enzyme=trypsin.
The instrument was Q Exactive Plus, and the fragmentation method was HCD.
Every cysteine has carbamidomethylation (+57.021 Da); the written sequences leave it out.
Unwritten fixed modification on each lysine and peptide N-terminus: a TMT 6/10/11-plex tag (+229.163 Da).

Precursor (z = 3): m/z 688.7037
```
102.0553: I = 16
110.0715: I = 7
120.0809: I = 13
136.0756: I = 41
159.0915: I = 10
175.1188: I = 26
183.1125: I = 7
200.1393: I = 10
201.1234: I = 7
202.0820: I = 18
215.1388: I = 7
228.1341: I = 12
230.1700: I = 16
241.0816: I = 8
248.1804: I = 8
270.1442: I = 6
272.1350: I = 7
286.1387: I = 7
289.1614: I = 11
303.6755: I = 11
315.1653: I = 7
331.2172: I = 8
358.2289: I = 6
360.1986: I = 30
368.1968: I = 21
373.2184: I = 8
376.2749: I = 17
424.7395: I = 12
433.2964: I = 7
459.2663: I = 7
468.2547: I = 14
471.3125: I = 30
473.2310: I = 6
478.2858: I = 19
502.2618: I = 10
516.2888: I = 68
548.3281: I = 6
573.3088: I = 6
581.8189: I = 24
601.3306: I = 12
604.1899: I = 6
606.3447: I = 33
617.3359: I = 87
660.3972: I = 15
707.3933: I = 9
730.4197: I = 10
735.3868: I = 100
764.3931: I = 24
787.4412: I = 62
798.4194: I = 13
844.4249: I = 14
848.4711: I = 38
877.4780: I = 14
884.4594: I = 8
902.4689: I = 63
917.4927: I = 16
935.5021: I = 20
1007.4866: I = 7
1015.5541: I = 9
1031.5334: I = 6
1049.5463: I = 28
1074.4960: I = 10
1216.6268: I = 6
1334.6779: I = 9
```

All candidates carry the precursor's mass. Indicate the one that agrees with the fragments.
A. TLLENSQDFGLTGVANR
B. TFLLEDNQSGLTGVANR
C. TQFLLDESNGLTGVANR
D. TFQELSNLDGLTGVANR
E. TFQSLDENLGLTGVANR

TFQELSNLDGLTGVANR, choice D. How many b and y ions match? 12 for A, 11 for B, 11 for C, 19 for D and 12 for E.

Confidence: high
Fragment matches: {"175.1188": "y1", "289.1614": "y2", "360.1986": "y3", "459.2663": "y4", "516.2888": "y5", "617.3359": "y6", "730.4197": "y7", "787.4412": "y8", "902.4689": "y9", "1015.5541": "y10", "1216.6268": "y12", "331.2172": "b1", "478.2858": "b2", "606.3447": "b3", "735.3868": "b4", "848.4711": "b5", "935.5021": "b6", "1049.5463": "b7", "1334.6779": "b10", "272.1350": "y2-NH3", "884.4594": "y9-H2O", "917.4927": "b6-H2O", "1031.5334": "b7-H2O", "707.3933": "a4", "183.1125": "int LS-H2O", "200.1393": "int NL-CO", "201.1234": "int LS", "202.0820": "int SN", "215.1388": "int LT", "228.1341": "int NL", "286.1387": "int LDG", "315.1653": "int LSN", "102.0553": "E immonium", "120.0809": "F immonium", "230.1700": "whole tag"}